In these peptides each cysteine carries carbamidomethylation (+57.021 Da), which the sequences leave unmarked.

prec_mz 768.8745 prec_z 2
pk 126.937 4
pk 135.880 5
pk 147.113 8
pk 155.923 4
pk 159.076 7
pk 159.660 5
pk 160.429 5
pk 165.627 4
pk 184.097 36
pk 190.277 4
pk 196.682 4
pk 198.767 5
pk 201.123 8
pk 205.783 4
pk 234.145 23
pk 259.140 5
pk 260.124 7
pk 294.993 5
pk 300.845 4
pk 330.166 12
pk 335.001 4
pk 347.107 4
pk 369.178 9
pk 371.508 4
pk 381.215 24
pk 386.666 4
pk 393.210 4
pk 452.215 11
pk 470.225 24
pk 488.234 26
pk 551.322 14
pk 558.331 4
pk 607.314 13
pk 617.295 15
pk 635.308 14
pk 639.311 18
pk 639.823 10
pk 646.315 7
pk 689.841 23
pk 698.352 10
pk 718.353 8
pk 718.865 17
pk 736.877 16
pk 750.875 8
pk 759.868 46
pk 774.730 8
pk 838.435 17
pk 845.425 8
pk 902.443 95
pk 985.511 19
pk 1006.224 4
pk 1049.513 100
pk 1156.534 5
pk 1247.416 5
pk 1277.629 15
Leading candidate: TGTK[Succinyl]FGFM[Oxidation]GLFSK
Probability correct: 0.99
Other candidates: n/a
Modified residues: succinylation on K4 and oxidation on M8
Molecular formula: C71H105N15O21S
Explained intensity: 71%
Bond coverage: 11 of 12
Protein match: Dihydrolipoyllysine-residue succinyltransferase component of 2-oxoglutarate dehydrogenase complex, mitochondrial (KGD2, P19262)
Location: 287-299
Organism: Saccharomyces cerevisiae
Stretches of unproven order: G9-L10
Annotation: 147.113 y1 | 159.076 b2 | 234.145 y2 | 260.124 b3 | 330.166 int TK[Succinyl] | 381.215 y3 | 470.225 b4-H2O | 488.234 b4 | 551.322 y5 | 607.314 y10-CH4SO^2+ | 617.295 b5-H2O | 635.308 b5 | 639.311 y10^2+ | 689.841 y11^2+ | 698.352 y6 | 718.353 y12^2+ | 736.877 parent-CH4SO^2+ | 759.868 parent-H2O^2+ | 845.425 y7 | 902.443 y8 | 985.511 y9-CH4SO | 1049.513 y9 | 1156.534 b10 | 1277.629 y10

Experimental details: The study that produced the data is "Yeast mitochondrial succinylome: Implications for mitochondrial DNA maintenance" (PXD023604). The sample originates from Saccharomyces cerevisiae. Mitoplast proteins acetone-precipitated, reduced, alkylated, trypsin-digested, oxidised with H2O2, C18 SPE; 5% kept for protein background, 95% enriched with anti-succinyllysine antibody resin; LC-MS/MS on LTQ Orbitrap Elite. The protease used was trypsin. How were the spectra acquired? On LTQ Orbitrap Elite, using HCD.